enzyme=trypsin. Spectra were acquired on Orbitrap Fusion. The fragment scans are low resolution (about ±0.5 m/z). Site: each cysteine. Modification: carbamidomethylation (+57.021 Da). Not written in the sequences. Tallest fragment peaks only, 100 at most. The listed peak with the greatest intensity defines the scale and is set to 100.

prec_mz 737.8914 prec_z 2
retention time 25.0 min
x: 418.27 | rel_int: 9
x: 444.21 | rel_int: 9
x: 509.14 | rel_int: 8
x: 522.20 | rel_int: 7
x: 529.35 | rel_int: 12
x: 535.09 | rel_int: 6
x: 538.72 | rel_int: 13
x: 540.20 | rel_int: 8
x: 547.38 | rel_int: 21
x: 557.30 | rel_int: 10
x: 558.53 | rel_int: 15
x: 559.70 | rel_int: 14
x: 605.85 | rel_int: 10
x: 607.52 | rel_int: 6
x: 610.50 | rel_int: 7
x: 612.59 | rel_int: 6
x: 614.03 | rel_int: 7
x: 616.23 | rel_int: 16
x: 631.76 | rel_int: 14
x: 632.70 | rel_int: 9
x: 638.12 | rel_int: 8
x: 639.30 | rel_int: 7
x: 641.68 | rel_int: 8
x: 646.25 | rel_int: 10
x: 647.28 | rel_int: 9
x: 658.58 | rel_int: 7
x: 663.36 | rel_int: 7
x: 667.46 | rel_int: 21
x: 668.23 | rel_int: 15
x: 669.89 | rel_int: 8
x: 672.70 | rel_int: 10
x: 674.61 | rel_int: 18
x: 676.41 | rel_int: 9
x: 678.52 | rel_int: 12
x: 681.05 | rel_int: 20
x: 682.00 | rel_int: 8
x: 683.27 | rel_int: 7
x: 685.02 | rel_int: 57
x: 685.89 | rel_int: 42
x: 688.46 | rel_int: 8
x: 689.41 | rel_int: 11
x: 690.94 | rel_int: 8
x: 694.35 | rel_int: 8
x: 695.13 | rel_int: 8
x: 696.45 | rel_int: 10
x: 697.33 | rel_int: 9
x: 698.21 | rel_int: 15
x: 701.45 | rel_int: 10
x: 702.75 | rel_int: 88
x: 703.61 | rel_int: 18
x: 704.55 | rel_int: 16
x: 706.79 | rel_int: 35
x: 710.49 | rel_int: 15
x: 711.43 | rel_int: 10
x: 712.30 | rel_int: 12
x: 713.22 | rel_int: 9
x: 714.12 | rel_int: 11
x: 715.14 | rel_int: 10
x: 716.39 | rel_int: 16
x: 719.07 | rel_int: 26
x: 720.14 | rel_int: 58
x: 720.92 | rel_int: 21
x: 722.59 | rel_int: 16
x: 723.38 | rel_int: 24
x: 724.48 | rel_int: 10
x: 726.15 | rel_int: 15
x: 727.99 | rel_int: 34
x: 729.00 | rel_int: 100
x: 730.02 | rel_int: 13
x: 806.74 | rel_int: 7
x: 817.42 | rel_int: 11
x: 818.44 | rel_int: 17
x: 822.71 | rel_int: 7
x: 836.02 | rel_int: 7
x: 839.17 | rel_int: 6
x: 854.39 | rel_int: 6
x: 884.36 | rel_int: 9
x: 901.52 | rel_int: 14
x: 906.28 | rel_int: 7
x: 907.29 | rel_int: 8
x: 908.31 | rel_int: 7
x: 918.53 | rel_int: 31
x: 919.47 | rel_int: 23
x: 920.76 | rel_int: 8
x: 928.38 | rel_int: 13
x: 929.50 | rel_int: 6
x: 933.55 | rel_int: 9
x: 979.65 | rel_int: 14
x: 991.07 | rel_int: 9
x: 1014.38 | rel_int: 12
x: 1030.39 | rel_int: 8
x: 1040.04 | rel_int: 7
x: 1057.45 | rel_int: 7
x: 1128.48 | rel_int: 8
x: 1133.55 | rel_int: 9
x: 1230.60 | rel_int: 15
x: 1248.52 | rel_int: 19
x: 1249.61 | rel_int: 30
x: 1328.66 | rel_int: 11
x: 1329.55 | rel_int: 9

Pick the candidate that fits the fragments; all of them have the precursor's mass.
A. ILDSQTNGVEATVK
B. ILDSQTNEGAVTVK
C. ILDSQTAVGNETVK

The answer is ILDSQTNGVEATVK, option A. Count the b and y ions that match: 15 for A, 11 for B and 11 for C.

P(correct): 99%
Assignments: y4 418.27 | y5 547.38 | y6 646.25 | y8 817.42 | y9 918.53 | y11 1133.55 | y12 1248.52 | b5 557.30 | b6 658.58 | b9 928.38 | b10 1057.45 | b11 1128.48 | b13 1328.66 | y9-NH3 901.52 | b5-NH3 540.20 | a5 or y5-H2O 529.35 | p-H2O++ 729.00 | y9 isotope 919.47 | b9 isotope 929.50 | b13 isotope 1329.55